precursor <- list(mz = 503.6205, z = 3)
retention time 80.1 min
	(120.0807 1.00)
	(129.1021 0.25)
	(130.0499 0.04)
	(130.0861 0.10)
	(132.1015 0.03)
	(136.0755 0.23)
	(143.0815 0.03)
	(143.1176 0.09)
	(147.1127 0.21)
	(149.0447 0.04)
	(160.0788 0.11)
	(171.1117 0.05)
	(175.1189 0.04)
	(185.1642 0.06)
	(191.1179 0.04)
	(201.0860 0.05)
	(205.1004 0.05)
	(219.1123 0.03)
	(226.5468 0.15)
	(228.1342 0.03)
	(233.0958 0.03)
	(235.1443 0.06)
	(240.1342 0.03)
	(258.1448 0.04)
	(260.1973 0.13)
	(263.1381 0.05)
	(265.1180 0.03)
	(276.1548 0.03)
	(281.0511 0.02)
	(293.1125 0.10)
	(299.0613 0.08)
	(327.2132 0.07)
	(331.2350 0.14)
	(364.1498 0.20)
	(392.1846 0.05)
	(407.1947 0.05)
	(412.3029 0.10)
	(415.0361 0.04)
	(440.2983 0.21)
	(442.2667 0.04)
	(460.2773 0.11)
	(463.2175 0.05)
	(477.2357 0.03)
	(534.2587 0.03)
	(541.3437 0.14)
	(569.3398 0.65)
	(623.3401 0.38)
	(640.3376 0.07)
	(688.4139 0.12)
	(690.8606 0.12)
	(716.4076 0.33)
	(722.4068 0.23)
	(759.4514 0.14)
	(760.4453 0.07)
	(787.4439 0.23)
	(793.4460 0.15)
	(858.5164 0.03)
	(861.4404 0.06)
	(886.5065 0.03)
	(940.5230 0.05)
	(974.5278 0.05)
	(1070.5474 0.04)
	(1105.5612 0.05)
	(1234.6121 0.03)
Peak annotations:
| m/z | ion |
|---|---|
| 147.11 | y1 |
| 260.20 | y2 |
| 331.24 | y3 |
| 460.28 | y4 |
| 623.34 | y5 |
| 722.41 | y6 |
| 793.45 | y7 |
| 940.52 | y8 |
| 327.21 | b3 |
| 440.30 | b4 |
| 569.34 | b5 |
| 716.41 | b6 |
| 787.44 | b7 |
| 886.51 | b8 |
| 129.10 | y1-18 |
| 130.09 | y1-17 |
| 442.27 | y4-18 |
| 412.30 | a4 |
| 541.34 | a5 |
| 688.41 | a6 |
| 759.45 | a7 |
| 858.52 | a8 |
| 143.12 | internal-LG-28 |
| 171.11 | internal-LG |
| 191.12 | internal-FA-28 |
| 201.09 | internal-EA |
| 219.11 | internal-FA |
| 235.14 | internal-VY-28 |
| 263.14 | internal-VY |
| 265.12 | internal-YE-28 |
| 293.11 | internal-YE |
| 364.15 | internal-YEA |
| 392.18 | internal-VYE |
| 463.22 | internal-AVYE |
| 477.24 | internal-YEAL |
| 120.08 | imm(F) |
| 136.08 | imm(Y) |
Peptide matches:
* RLGIEFAVYEALK [0.99]
Elemental formula: C71H113N17O19 | Monoisotopic mass: 1507.8399 Da | Error: -0.1 ppm | Matched intensity: 81% | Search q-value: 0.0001 | Source protein: Bifunctional protein FolD (folD, H9UE70) | Residues the ladder does not order: R1-G3

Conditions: The sample was taken from Fervidobacterium pennivorans DSM 9078. Peptides were produced with trypsin as the protease. Instrument | Orbitrap Exploris 480.